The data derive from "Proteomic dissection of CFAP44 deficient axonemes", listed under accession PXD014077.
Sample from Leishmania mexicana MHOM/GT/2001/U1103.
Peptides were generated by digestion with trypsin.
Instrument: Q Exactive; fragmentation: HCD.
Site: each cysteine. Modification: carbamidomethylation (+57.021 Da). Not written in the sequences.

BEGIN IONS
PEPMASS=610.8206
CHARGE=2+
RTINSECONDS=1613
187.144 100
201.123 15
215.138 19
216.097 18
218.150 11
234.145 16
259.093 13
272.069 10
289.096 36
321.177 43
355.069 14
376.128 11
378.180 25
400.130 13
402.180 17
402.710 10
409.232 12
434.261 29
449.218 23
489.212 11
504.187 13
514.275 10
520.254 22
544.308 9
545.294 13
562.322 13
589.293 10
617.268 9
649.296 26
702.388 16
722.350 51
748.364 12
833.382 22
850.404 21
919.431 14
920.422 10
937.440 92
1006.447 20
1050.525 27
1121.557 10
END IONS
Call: VALSQCQLSSK, firm
Modifications: only the fixed ones; Precursor error: +2.9 ppm; Share of listed intensity explained: 57%; Cleavages seen: 9 of 10; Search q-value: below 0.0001; Protein match: Uncharacterized protein (LMXM_13_1360, E9APG0); Residues: 660-670; Organism: Leishmania mexicana; Precursor neutral mass: 1219.627 Da; Order taken from the database: S10-K11
Fragment ions:
201.12  LS internal
216.10  SQ internal
234.15  y2
289.10  QC internal
321.18  y3
376.13  SQC internal
402.18  CQL internal
434.26  y4
489.21  LSQC internal
504.19  SQCQ internal
544.31  y5-H2O
545.29  y5-NH3
562.32  y5
722.35  y6
833.38  y7-NH3
850.40  y7
919.43  y8-H2O
920.42  y8-NH3
937.44  y8
1050.53  y9
1121.56  y10